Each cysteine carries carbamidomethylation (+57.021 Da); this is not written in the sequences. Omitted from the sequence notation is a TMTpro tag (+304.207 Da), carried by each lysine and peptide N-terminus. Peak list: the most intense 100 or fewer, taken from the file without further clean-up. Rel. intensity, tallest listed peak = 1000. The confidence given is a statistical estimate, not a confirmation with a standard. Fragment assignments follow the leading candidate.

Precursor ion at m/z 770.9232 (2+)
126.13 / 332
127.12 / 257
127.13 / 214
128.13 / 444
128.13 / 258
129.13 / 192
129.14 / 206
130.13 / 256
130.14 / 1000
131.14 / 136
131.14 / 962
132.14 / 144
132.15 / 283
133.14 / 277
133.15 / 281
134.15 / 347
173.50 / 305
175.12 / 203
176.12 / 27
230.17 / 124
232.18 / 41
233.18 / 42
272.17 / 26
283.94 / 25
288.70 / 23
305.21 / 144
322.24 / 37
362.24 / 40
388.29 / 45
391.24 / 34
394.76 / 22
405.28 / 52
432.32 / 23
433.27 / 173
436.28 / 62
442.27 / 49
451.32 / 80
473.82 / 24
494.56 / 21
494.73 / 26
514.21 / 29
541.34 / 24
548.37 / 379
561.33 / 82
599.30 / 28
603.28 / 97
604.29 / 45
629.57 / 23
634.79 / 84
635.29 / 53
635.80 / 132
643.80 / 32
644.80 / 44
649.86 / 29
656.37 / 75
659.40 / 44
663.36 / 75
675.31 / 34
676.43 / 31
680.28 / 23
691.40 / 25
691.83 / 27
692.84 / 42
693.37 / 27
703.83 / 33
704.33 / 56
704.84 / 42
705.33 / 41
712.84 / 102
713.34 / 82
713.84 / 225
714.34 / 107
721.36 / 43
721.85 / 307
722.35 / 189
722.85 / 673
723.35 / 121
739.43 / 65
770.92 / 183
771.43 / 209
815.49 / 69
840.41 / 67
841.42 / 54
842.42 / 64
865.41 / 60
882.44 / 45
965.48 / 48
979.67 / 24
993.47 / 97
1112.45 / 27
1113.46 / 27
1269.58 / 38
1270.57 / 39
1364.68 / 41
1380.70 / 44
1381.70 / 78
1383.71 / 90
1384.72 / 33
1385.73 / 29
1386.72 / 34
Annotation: reporter 126.13; reporter 127.12; reporter 127.13; reporter 128.13; reporter 128.13; reporter 129.13; reporter 129.14; reporter 130.13; reporter 130.14; reporter 131.14; reporter 131.14; reporter 132.14; reporter 132.15; reporter 133.14; reporter 133.15; reporter 134.15; cleaved tag 305.21; a1 405.28; b1 433.27; y1 451.32; y2 548.37; b2 561.33; y3-NH3 659.40; y3 676.43; a3 693.37; b3-NH3 704.33; b3-NH3 isotope 705.33; b3 721.36; prec++ 770.92; prec++ isotope 771.43; b5 865.41; a6 965.48; b6 993.47
Shortlist:
1. QQCGSQPK (95%)
Theoretical neutral mass: 1539.8325 Da; Precursor error: -0.4 ppm

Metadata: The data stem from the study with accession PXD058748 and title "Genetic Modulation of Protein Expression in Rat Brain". The material is from Rattus norvegicus. Recorded for this sample: material: whole brain. Digestion protease: trypsin. Fragment spectra were generated by HCD and measured on Orbitrap Fusion.